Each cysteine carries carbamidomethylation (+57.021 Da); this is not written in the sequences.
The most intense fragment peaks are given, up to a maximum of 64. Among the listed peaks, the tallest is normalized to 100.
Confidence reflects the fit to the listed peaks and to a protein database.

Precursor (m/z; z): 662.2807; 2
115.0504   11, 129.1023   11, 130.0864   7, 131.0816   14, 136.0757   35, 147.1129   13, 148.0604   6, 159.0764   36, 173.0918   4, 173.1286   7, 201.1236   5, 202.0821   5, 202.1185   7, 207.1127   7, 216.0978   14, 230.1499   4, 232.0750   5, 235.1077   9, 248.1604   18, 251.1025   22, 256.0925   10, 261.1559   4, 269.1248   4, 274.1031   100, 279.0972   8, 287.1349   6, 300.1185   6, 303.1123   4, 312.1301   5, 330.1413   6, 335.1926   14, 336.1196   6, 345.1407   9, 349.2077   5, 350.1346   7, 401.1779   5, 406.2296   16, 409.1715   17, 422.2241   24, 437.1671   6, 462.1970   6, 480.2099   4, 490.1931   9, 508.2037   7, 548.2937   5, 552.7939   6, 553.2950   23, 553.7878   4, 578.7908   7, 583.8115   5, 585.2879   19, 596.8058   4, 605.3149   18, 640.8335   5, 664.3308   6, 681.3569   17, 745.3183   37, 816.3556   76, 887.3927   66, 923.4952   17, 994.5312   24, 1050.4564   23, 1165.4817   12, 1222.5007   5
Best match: TGDYAACYSSTK
Certainty: firm
Chemical formula: C55H82N14O22S | Share of listed intensity explained: 70% | Bond coverage: 11 of 11 | Protein: Predicted short chain-type dehydrogenase (A0A0F7SG31) | Protein positions: 161-172 | Measured neutral mass: 1322.547 Da | Order taken from the database: none
Ion assignments:
| m/z | ion |
|---|---|
| 129.1023 | y1-H2O |
| 130.0864 | y1-NH3 |
| 131.0816 | a2 |
| 136.0757 | imm. Y |
| 147.1129 | y1 |
| 159.0764 | b2 |
| 207.1127 | internal YA-CO |
| 230.1499 | y2-H2O |
| 232.0750 | internal AC |
| 235.1077 | internal YA |
| 248.1604 | y2 |
| 251.1025 | internal YS |
| 256.0925 | b3-H2O |
| 274.1031 | b3 |
| 279.0972 | internal DY |
| 303.1123 | internal AAC |
| 335.1926 | y3 |
| 336.1196 | internal GDY |
| 350.1346 | internal DYA |
| 409.1715 | a4 |
| 422.2241 | y4 |
| 437.1671 | b4 |
| 480.2099 | a5 |
| 490.1931 | b5-H2O |
| 508.2037 | b5 |
| 585.2879 | y5 |
| 745.3183 | y6 |
| 816.3556 | y7 |
| 887.3927 | y8 |
| 1050.4564 | y9 |
| 1165.4817 | y10 |
| 1222.5007 | y11 |

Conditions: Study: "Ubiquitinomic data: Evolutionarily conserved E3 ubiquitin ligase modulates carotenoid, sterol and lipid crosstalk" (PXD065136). Source organism: Phaffia rhodozyma. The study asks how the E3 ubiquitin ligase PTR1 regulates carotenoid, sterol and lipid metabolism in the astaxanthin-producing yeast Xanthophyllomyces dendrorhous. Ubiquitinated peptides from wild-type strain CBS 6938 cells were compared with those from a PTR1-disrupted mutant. Experimental condition: strain: CBS 6938; genotype: wild type; material: cells; time: 12 h culture; extract: K-ε-GG ubiquitin remnant peptide enrichment. Proteolytic enzyme: trypsin. Note that the data were acquired on Q Exactive HF-X with HCD fragmentation.